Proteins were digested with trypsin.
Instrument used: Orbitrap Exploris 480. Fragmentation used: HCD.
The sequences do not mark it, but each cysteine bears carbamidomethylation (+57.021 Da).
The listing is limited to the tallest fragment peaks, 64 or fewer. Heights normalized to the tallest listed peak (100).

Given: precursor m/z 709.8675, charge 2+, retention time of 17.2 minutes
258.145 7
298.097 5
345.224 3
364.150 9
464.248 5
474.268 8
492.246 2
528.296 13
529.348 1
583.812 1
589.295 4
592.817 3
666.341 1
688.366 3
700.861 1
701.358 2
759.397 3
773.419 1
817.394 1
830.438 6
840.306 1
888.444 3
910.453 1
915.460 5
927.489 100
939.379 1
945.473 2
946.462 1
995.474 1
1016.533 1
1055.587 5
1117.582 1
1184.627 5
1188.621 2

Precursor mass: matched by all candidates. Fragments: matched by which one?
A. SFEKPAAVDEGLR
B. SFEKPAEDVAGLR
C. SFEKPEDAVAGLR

Choice A (SFEKPAAVDEGLR). Matched ions (b and y): 15 for A, 13 for B and 12 for C.

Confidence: 99%
Fragment annotation:
y9 927.489
y10++ 528.296
b3 364.150
y4 474.268
int. EK 258.145
b8 830.438
y10 1055.587
y9++ 464.248
y11 1184.627
b5 589.295
y3 345.224
y7 759.397
y6 688.366
y11++ 592.817
b9 945.473
precursor-NH3++ 701.358
b4 492.246
y11-H2O++ 583.812
precursor-H2O++ 700.861
y9-NH3 910.453